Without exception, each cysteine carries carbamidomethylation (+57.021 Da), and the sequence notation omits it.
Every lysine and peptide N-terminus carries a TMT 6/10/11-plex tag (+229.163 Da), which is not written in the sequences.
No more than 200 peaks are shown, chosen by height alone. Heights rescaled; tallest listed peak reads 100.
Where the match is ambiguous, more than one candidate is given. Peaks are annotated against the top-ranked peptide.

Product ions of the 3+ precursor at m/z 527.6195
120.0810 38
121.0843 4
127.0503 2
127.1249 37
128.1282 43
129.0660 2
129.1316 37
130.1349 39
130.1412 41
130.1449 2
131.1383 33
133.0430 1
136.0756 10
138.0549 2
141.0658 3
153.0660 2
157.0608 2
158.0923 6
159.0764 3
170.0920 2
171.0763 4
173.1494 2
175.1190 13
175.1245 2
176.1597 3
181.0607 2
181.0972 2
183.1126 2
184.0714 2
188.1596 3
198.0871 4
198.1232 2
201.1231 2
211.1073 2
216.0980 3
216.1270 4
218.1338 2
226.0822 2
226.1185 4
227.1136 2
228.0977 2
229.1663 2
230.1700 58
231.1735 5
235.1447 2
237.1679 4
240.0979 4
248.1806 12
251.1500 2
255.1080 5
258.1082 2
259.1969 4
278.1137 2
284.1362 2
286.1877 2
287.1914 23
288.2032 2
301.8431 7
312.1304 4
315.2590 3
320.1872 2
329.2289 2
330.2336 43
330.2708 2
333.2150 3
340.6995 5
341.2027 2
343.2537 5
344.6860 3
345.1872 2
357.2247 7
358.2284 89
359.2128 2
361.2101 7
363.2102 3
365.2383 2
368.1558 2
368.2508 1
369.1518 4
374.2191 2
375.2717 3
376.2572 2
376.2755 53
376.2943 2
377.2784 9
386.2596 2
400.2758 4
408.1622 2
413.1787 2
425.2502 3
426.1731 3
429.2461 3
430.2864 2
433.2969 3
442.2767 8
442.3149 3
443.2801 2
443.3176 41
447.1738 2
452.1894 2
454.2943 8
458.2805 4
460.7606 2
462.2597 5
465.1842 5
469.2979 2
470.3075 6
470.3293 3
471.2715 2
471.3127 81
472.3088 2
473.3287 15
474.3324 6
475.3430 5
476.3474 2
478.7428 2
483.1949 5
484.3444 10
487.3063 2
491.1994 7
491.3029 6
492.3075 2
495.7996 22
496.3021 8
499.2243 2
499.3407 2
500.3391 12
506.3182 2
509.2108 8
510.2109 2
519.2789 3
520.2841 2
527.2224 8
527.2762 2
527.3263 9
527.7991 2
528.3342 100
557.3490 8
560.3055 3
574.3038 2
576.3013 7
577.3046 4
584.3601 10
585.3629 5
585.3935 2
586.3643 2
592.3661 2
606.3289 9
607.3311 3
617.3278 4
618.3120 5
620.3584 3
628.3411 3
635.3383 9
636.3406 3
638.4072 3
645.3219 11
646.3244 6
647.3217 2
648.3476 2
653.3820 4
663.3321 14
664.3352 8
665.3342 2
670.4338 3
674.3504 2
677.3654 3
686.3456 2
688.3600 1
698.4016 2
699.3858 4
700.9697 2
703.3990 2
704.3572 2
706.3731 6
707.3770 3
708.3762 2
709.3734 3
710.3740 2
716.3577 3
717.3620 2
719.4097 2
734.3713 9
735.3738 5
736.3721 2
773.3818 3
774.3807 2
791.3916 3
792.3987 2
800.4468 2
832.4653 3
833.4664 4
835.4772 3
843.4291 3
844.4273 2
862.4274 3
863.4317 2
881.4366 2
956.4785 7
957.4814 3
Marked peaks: 376.2755 is y1 | 491.3029 is y2 | 606.3289 is y3 | 719.4097 is y4 | 287.1914 is b1 | 400.2758 is b2 | 560.3055 is b3 | 617.3278 is b4 | 704.3572 is b5 | 791.3916 is b6 | 862.4274 is b7 | 686.3456 is b5-H2O | 773.3818 is b6-H2O | 259.1969 is a1 | 133.0430 is immonium C(cam) | 230.1700 is tag ion | 127.1249 is tag reporter | 128.1282 is tag reporter | 129.1316 is tag reporter | 130.1349 is tag reporter | 130.1412 is tag reporter | 130.1449 is tag reporter | 131.1383 is tag reporter | 231.1735 is tag ion isotope | 377.2784 is y1 isotope | 492.3075 is y2 isotope | 607.3311 is y3 isotope | 774.3807 is b6-H2O isotope | 792.3987 is b6 isotope | 863.4317 is b7 isotope
Putative peptide: GLCGSSAIDDK, probability 90%
Mods: only the fixed ones | Formula: C60[13C]8H115N15[15N]2O23S | Error: +5.4 ppm | Observed mass: 1579.837 Da | Residues whose order the peaks leave open: none

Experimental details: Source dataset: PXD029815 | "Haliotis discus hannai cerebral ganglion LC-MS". Derived from Haliotis discus hannai. The sample: run type: fraction series; material: cerebral ganglion; time of day: 00:00 (group D) and 12:00 (group L) mixed in TMT set. Proteolysis was carried out with trypsin. For these measurements the instrument was LTQ FT and fragmentation was done by HCD.